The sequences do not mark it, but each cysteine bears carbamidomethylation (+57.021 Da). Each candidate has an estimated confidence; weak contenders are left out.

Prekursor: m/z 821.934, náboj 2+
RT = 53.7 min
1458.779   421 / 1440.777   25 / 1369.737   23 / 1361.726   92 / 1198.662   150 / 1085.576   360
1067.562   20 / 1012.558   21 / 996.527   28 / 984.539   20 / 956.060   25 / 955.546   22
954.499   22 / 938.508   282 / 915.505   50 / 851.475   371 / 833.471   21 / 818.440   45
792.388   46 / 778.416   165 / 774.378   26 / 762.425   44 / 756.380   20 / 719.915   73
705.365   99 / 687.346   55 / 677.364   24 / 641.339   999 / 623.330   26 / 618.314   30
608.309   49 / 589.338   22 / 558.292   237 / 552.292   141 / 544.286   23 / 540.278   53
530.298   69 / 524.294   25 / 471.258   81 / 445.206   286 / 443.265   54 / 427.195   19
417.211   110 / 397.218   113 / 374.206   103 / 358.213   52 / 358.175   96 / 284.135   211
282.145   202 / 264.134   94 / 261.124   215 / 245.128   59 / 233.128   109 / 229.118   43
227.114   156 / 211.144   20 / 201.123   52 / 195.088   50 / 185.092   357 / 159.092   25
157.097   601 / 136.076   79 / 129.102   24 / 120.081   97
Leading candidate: SPPYIFSPIPFLGHA
P(correct): 99%
PTMs: none; Elemental formula: C82H115N17O19; Calculated mass: 1641.8555 Da; Bond coverage: 12 of 14; Protein: Lanosterol 14-alpha demethylase (CYP51A1, Q16850); Location: 66-80; Organism: Homo sapiens; Residues whose order the peaks leave open: P8-I9, H14-A15
Peak identities: y2 227.11; y3 284.14; y4 397.22; y5 544.29; y6 641.34; y8 851.48; y9 938.51; y10 1085.58; y11 1198.66; y12 1361.73; y13 1458.78; y14++ 778.42; b2 185.09; b3 282.15; b4 445.21; b5 558.29; b6 705.37; b7 792.39; y10-H2O 1067.56; y13-H2O 1440.78; b3-H2O 264.13; b4-H2O 427.20; b5-H2O 540.28; b6-H2O 687.35; b7-H2O 774.38; a2 157.10; a4 417.21; a5 530.30; a6 677.36; internal GH 195.09; internal PI 211.14; internal PY-CO 233.13; internal PF 245.13; internal PY 261.12; internal PPY 358.18; internal IPF 358.21; internal PYI 374.21; internal PPYI 471.26; internal PFLGH 552.29; internal PYIFS 608.31; immonium F 120.08; immonium Y 136.08

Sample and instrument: Taxon: Homo sapiens. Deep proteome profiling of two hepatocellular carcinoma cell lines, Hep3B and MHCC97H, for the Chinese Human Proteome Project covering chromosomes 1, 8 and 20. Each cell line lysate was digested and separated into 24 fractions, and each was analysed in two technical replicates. Sample details: run type: fraction series; strain: Hep3B; material: cells; health: hepatocellular carcinoma; method: Q Exactive, data-dependent LC-MS/MS; fraction: fraction 20. Precursor fragmentation: HCD.